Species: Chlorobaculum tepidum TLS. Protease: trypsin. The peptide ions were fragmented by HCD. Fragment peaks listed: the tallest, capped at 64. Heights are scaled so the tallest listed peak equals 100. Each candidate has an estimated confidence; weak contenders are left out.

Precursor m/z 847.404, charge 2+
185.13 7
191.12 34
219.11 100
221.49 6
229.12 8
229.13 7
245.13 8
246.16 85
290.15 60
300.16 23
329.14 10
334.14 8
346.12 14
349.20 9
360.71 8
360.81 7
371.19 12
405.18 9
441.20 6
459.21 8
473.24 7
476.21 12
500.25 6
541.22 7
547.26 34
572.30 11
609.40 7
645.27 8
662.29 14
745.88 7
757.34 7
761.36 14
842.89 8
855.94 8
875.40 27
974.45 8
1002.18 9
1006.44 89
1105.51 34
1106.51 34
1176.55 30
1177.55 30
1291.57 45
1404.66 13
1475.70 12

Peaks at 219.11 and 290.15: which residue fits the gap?
The gap comes to 71.04. The residue that fits is alanine (A), residue mass 71.04.

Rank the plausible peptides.
* FAALDAVMNVDWDAR, 0.99

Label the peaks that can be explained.
| m/z | ion |
|---|---|
| 185.13 | AL internal |
| 191.12 | a2 |
| 219.11 | b2 |
| 229.12 | LD internal |
| 229.13 | y2-17 |
| 246.16 | y2 |
| 290.15 | b3 |
| 300.16 | ALD internal |
| 329.14 | NVD internal |
| 371.19 | AALD internal |
| 500.25 | b5-18 |
| 547.26 | y4 |
| 645.27 | y5-17 |
| 662.29 | y5 |
| 761.36 | y6 |
| 875.40 | y7 |
| 1006.44 | y8 |
| 1105.51 | y9 |
| 1106.51 | y9 iso1 |
| 1176.55 | y10 |
| 1177.55 | y10 iso1 |
| 1291.57 | y11 |
| 1404.66 | y12 |
| 1475.70 | y13 |

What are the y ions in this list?
y2, y4, y5, y6, y7, y8, y9, y10, y11, y12 and y13.

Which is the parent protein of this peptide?
Citrate lyase, subunit1 (CT1089, Q8KDG1), residues 201 to 215.